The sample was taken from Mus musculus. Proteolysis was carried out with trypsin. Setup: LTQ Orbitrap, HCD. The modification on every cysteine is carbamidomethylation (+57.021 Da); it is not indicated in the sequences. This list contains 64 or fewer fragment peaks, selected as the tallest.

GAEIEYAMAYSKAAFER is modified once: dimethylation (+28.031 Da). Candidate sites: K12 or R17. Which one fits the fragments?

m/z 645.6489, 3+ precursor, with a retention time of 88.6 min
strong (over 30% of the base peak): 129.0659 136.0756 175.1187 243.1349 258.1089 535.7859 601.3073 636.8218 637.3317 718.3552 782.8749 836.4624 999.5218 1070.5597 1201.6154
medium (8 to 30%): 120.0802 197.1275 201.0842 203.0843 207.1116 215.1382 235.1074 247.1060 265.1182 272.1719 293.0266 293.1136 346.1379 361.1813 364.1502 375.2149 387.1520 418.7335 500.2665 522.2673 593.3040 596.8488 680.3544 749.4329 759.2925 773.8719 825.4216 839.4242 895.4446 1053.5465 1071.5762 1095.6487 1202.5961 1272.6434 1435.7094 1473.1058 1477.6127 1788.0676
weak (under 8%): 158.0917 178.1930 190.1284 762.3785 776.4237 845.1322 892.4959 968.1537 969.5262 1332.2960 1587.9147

The modification lies on K12, hence GAEIEYAMAYSK[Dimethyl]AAFER. Modification at K12 explains y1 at 175.1187, y4 at 522.2673 and y5 at 593.3040; modification at R17 does not.

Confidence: 0.90
Peak labels: 120.0802 immonium F, 129.0659 b2, 136.0756 immonium Y, 158.0917 y1-NH3, 175.1187 y1, 203.0843 AM internal, 207.1116 YA-CO internal, 215.1382 EI-CO internal, 235.1074 YA internal, 243.1349 EI internal, 258.1089 b3, 265.1182 EY-CO internal, 293.1136 EY internal, 346.1379 EYA-H2O internal, 364.1502 EYA internal, 375.2149 y6^2, 418.7335 y7^2, 500.2665 y8^2, 522.2673 y4, 535.7859 y9^2, 593.3040 y5, 601.3073 y10^2, 636.8218 y11^2, 718.3552 y12^2, 749.4329 y6, 773.8719 y13-H2O^2, 782.8749 y13^2, 836.4624 y7, 839.4242 y14^2, 999.5218 y8, 1053.5465 y9-NH3, 1070.5597 y9, 1201.6154 y10, 1272.6434 y11, 1435.7094 y12